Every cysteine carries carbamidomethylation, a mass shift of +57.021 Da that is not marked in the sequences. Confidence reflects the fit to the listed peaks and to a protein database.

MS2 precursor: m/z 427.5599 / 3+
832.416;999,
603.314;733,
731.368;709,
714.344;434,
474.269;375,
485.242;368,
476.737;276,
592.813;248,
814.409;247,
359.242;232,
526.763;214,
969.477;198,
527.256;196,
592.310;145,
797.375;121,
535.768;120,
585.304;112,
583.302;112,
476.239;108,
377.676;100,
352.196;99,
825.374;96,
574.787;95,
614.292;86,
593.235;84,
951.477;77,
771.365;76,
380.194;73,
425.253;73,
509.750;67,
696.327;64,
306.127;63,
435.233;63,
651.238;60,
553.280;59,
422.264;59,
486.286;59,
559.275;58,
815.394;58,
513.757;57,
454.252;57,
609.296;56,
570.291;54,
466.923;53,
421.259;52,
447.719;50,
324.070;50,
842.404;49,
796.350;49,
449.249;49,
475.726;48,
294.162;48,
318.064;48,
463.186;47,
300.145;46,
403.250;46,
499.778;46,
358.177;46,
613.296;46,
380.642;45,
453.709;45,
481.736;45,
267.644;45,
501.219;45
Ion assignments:
359.242,y3
474.269,y4
603.314,y5
731.368,y6
832.416,y7
969.477,y8
485.242,y8(2+)
535.768,y9(2+)
592.310,y10(2+)
449.249,b4
585.304,y5-18
714.344,y6-17
814.409,y7-18
815.394,y7-17
951.477,y8-18
476.239,y8-18(2+)
526.763,y9-18(2+)
527.256,y9-17(2+)
583.302,y10-18(2+)
509.750,b9-17(2+)
421.259,a4
352.196,int. LTH
Candidates: {"PLTHTQEDLAR": "99%"}
Mods: none
Molecular formula: C54H89N17O19
Error: +4.5 ppm
Order not fixed by the main ion series: L9-R11

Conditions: In terms of species, the sample is from Adineta vaga. Sample details: material: whole animal soluble protein extract. Digestion was done with trypsin. Note that the instrument was timsTOF Pro.